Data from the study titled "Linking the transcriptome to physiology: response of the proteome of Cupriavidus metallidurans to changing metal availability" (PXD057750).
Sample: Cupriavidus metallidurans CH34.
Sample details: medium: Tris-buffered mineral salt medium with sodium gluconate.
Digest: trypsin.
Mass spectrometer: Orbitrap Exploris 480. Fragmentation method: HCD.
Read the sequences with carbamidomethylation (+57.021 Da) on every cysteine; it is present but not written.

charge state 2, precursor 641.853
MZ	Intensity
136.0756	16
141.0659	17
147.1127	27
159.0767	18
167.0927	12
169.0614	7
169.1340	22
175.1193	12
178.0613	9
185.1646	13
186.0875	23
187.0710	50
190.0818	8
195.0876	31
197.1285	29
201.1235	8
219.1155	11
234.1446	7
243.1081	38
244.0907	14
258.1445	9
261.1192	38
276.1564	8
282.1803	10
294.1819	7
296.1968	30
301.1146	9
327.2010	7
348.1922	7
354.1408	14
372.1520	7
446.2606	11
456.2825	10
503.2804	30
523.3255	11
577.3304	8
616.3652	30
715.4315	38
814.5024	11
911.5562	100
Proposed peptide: ADGQPVVIGGIEK, 99%
Mods: none; Theoretical neutral mass: 1281.6929 Da; Matched intensity: 67%; Cleavages seen: 10 of 12; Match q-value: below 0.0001; Precursor neutral mass: 1281.691 Da
Fragment matches: 147.1127 y1+ | 159.0767 a2+ | 169.0614 b2-H2O+ | 169.1340 PV-CO internal | 186.0875 GQ internal | 187.0710 b2+ | 197.1285 PV internal | 244.0907 b3+ | 258.1445 y2-H2O+ | 276.1564 y2+ | 296.1968 PVV internal | 301.1146 DGQ internal | 327.2010 VIGG internal | 354.1408 b4-H2O+ | 372.1520 b4+ | 446.2606 y4+ | 456.2825 y9++ | 503.2804 y5+ | 523.3255 PVVIGG internal | 616.3652 y6+ | 715.4315 y7+ | 814.5024 y8+ | 911.5562 y9+